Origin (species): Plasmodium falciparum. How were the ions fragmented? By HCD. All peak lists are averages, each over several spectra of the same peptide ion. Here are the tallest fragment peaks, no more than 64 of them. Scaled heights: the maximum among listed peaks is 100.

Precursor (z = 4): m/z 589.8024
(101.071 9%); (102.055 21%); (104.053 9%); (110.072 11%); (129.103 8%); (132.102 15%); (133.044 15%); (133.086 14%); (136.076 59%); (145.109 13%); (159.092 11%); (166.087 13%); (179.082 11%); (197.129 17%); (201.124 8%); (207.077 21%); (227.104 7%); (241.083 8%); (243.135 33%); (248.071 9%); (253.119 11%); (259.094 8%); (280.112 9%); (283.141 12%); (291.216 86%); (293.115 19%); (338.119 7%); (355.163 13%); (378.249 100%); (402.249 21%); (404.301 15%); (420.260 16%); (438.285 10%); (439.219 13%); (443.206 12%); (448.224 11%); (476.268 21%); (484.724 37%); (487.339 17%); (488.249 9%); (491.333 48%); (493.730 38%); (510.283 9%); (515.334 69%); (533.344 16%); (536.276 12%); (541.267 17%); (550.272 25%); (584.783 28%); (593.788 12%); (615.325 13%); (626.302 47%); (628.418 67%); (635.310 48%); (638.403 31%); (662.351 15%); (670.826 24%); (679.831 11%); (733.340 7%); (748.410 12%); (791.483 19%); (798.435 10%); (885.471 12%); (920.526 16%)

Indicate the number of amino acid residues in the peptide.
Peptide length = 19 residues.

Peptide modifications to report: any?
Yes, the peptide is modified: an iTRAQ 4-plex tag on the N-terminus, carbamidomethylation on C7, carbamidomethylation on C15 and an iTRAQ 4-plex tag on K19.

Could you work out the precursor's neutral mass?
Applying (m/z − 1.00728) × 4 yields 2355.180 Da.

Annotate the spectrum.
291.22 y1; 378.25 y2; 491.33 y3; 638.40 y4; 798.44 y5; 885.47 y6; 510.28 b3; 443.21 b7(2+); 493.73 b8(2+); 550.27 b9(2+); 593.79 b10(2+); 679.83 b12(2+); 484.72 b8-H2O(2+); 541.27 b9-H2O(2+); 584.78 b10-H2O(2+); 635.31 b11-H2O(2+); 670.83 b12-H2O(2+); 201.12 internal LS; 248.07 internal SC[+57.0215]; 110.07 imm H; 133.04 imm C(cam); 145.11 cleaved tag

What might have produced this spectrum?
  [+144.1021]-DIHGTGC[+57.0215]TLSTAISC[+57.0215]FLSK[+144.1021] | 0.99

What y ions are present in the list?
y1, y2, y3, y4, y5 and y6.